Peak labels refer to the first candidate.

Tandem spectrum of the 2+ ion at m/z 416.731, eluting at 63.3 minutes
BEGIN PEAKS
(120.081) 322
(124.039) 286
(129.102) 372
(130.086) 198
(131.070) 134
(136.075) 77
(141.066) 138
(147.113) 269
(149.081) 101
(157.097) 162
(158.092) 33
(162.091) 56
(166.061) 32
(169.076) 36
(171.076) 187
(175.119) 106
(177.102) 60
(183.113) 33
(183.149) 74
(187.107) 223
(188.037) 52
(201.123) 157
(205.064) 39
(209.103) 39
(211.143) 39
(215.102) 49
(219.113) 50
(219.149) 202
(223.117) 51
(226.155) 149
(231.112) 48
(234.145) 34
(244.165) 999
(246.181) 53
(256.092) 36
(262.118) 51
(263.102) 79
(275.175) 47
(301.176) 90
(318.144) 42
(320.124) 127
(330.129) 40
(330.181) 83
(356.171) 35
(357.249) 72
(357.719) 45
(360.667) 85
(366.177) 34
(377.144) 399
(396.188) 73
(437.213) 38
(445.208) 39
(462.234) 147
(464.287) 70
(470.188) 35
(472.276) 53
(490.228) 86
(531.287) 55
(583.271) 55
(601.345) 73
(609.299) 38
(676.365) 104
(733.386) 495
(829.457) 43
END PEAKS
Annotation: y1 = 147.113; y2 = 244.165; y3 = 357.249; y4 = 472.276; y6 = 676.365; y7 = 733.386; b2 = 157.097; y1-NH3 = 130.086; y2-H2O = 226.155; a2 = 129.102; internal IP-CO = 183.149; internal IP = 211.143; internal GGF = 262.118; internal FD = 263.102; internal GFD = 320.124; internal GGFD = 377.144; immonium F = 120.081
Rank 1: VGGFDIPK
Probability: 0.99
Runners-up: -
Mods: none
Formula: C39H61N9O11
Share of listed intensity explained: 53%
Bonds covered: 6 of 7
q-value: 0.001
Precursor neutral mass: 831.447 Da
Order not shown by the fragments: G3-F4

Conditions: Organism of origin: Marchantia polymorpha. Enzyme: trypsin. Instrument: Orbitrap Exploris 480, HCD.